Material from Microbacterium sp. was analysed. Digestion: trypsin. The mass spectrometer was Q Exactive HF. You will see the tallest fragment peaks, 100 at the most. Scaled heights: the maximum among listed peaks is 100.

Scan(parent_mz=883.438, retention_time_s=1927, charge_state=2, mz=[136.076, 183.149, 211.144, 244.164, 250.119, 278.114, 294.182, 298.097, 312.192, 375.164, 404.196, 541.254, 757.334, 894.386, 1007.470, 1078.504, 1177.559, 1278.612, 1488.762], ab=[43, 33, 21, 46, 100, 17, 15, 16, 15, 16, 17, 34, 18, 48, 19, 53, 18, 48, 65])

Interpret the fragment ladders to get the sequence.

The precursor appears at m/z 883.438 with charge 2+; its neutral mass is 1764.861 Da.

Starting from water plus a proton (19.018), the y series reads from the C-terminus:
y2 244.164: +225.146 = a gap that fits K + P (order open)
y3 404.196: +160.032 = C(+57.02)
y4 541.254: +137.058 = H
y6 757.334: +216.080 = a gap that fits D + T, or E + S (order open)
y7 894.386: +137.052 = H
y8 1007.470: +113.084 = L/I
y9 1078.504: +71.034 = A
y10 1177.559: +99.055 = V
y11 1278.612: +101.053 = T
y13 1488.762: +210.150 = a gap that fits L/I + P (order open)
Subtract the last y ion from the whole peptide (MH+): 277.11 = a gap that fits N + Y (order open)

b series, N-terminal residue first, counted from a proton (1.007):
b2 278.114: +277.107 = a gap that fits N + Y (order open)
b3 375.164: +97.050 = P

Given the precursor mass, the b ion at 375.164 and the y ion at 1278.612 break bonds that are 113.10 apart: L/I

Result: {277.107}PLTVALH{216.080}HC(cam){225.146}, incomplete where a mass is shown. Read L as L or I.

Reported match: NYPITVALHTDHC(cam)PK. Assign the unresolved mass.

NY weighs 277.106, for the gap of 277.107.
TD weighs 216.075, for the gap of 216.080.
PK weighs 225.148, for the gap of 225.146.
The peptide's calculated mass is 1764.862 Da.

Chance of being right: 99%
Fragment annotation: 136.08 [immonium Y], 183.15 [internal PI-CO], 211.14 [internal PI], 244.16 [y(2)], 250.12 [a(2)], 278.11 [b(2)], 294.18 [internal PIT-H2O], 298.10 [internal HC(cam)], 312.19 [internal PIT], 375.16 [b(3)], 404.20 [y(3)], 541.25 [y(4)], 757.33 [y(6)], 894.39 [y(7)], 1007.47 [y(8)], 1078.50 [y(9)], 1177.56 [y(10)], 1278.61 [y(11)], 1488.76 [y(13)]